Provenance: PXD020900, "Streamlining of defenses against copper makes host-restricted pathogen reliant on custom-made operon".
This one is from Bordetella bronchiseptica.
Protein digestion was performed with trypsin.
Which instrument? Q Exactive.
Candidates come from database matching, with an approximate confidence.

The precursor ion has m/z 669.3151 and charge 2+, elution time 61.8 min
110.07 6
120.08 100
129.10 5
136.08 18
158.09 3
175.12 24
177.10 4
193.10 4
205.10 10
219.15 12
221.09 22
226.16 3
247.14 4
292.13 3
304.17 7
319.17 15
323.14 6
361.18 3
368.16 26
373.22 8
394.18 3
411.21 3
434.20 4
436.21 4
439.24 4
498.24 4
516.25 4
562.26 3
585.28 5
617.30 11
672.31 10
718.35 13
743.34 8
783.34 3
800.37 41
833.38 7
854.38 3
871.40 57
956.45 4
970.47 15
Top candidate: YGFVAGASSHADR 0.99
Intensity explained: 80%; Cleavages seen: 10 of 12
Fragment matches:
110.07 6 immonium H
120.08 100 immonium F
129.10 5 ?
136.08 18 immonium Y
158.09 3 y1-NH3
175.12 24 y1
177.10 4 internal-GF-CO
193.10 4 a2
205.10 10 internal-GF
219.15 12 internal-FV-CO
221.09 22 b2
226.16 3 ?
247.14 4 internal-FV
292.13 3 ?
304.17 7 internal-GFV
319.17 15 ?
323.14 6 ?
361.18 3 y3
368.16 26 b3
373.22 8 ?
394.18 3 ?
411.21 3 ?
434.20 4 ?
436.21 4 y9++
439.24 4 ?
498.24 4 y4
516.25 4 ?
562.26 3 ?
585.28 5 y5
617.30 11 ?
672.31 10 y6
718.35 13 ?
743.34 8 y7
783.34 3 y8-NH3
800.37 41 y8
833.38 7 ?
854.38 3 y9-NH3
871.40 57 y9
956.45 4 ?
970.47 15 y10